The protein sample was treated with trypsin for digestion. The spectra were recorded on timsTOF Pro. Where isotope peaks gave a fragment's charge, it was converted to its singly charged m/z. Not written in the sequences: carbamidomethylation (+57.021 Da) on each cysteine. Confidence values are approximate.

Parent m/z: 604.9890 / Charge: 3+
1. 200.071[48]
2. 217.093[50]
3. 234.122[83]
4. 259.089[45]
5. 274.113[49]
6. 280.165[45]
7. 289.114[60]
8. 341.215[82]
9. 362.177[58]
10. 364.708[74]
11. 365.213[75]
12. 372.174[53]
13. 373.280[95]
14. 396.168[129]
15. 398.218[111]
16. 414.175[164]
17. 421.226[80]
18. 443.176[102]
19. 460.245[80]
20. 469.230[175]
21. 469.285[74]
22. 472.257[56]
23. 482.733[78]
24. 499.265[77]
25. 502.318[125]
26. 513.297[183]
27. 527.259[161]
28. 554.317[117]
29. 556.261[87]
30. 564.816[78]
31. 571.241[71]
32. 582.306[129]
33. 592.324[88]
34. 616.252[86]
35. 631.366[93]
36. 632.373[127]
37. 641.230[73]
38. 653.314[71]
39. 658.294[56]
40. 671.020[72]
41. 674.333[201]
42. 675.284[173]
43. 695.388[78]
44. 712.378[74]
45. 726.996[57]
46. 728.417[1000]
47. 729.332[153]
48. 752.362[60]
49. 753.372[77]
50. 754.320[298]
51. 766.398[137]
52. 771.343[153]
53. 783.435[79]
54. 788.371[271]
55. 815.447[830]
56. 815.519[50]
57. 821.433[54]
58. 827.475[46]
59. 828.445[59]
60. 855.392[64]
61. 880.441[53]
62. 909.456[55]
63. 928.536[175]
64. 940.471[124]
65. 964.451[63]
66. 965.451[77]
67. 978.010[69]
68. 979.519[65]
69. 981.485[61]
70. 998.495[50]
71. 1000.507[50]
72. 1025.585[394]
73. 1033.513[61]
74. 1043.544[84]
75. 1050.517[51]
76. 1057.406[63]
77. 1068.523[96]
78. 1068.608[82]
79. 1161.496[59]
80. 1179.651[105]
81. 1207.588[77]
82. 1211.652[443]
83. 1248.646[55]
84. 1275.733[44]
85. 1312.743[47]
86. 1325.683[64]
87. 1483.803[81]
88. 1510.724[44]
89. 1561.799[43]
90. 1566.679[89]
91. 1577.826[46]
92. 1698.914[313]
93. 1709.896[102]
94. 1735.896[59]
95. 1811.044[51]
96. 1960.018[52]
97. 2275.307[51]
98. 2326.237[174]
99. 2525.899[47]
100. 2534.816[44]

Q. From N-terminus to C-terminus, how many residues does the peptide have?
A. The peptide has 15 residues.

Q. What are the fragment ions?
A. [(234.12, "a2"), (364.71, "y6++"), (372.17, "internal EEL"), (373.28, "y3"), (396.17, "internal EFH-H2O"), (398.22, "internal FHL"), (414.18, "internal EFH"), (443.18, "internal SPEE"), (469.23, "internal PEEL"), (502.32, "y4"), (513.30, "y9++"), (527.26, "internal EFHL"), (631.37, "y5"), (653.31, "internal PLSPEE"), (675.28, "b5"), (728.42, "y6"), (771.34, "b6-NH3"), (788.37, "b6"), (815.45, "y7"), (928.54, "y8"), (981.49, "b8-NH3"), (998.50, "b8"), (1025.59, "y9"), (1068.52, "b9-NH3"), (1275.73, "y11"), (1698.91, "y14")]

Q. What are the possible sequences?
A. NFEFHLPLSPEELLK 0.99